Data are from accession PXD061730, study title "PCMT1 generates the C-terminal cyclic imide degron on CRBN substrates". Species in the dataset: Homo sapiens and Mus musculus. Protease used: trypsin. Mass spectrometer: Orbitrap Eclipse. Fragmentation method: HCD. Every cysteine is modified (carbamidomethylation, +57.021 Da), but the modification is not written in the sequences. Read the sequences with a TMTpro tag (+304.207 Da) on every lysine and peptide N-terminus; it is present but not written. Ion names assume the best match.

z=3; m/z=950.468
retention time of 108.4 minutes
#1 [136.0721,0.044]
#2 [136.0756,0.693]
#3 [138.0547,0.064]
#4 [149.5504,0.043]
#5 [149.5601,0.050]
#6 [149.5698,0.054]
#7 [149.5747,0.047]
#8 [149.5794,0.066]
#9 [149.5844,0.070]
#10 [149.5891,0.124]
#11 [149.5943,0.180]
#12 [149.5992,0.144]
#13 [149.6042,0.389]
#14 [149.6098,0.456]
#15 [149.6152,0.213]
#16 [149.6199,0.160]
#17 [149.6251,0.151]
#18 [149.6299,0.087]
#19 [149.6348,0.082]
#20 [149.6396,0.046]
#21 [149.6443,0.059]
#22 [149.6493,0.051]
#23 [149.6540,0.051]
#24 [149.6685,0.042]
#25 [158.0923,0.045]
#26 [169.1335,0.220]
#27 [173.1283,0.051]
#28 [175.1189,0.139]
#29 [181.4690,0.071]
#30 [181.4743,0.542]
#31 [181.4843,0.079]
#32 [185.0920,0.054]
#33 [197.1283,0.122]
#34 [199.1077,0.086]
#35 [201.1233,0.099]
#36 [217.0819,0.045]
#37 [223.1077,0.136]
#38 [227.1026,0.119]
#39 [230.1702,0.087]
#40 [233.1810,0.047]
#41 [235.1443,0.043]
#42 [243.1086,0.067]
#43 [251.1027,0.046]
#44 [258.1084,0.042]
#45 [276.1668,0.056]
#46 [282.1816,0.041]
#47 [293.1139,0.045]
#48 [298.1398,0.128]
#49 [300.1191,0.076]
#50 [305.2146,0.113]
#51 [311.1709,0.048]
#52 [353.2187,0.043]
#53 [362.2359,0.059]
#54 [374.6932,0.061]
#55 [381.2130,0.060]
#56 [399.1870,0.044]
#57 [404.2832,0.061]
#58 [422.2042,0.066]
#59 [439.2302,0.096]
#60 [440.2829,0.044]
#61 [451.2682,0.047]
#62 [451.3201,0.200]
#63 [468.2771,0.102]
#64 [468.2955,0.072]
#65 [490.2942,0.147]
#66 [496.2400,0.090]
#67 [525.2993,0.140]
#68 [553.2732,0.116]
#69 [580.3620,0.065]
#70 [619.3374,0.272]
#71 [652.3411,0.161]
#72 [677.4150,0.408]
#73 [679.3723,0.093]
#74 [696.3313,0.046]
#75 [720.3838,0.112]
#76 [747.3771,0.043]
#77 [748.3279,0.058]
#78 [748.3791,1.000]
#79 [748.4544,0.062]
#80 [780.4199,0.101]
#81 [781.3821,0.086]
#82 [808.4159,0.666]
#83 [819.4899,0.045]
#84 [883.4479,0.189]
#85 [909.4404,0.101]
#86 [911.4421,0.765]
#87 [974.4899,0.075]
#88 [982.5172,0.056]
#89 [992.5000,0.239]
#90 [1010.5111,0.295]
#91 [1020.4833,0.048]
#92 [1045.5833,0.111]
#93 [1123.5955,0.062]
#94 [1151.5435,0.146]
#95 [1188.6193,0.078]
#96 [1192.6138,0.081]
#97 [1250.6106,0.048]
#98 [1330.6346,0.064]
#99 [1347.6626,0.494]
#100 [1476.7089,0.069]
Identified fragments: 175.1189 (y(1)), 276.1668 (y(2)), 439.2302 (y(3)), 553.2732 (y(4)), 652.3411 (y(5)), 781.3821 (y(6)), 909.4404 (y(7)), 1151.5435 (y(9)), 1250.6106 (y(10)), 1347.6626 (y(11)), 1476.7089 (y(12)), 362.2359 (b(1)), 490.2942 (b(2)), 619.3374 (b(3)), 748.3791 (b(4)), 911.4421 (b(5)), 1010.5111 (b(6)), 1123.5955 (b(7)), 158.0923 (y(1)-17), 422.2042 (y(3)-17), 1020.4833 (y(8)-17), 1330.6346 (y(11)-17), 992.5000 (b(6)-18), 1192.6138 (b(8)-18), 720.3838 (a(4)), 883.4479 (a(5)), 982.5172 (a(6)), 311.1709 (internal PVN), 696.3313 (internal PVNQQE), 136.0756 (Y immonium), 305.2146 (intact tag)
Proposed sequence: GQEEYVLSYEPVNQQEVNYTR
Estimated confidence: 99%
Alternatives: none in contention
Formula: C119[13C]7H190N30[15N]2O43; Cleavages seen: 18 of 20; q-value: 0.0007; Neutral mass: 2848.382 Da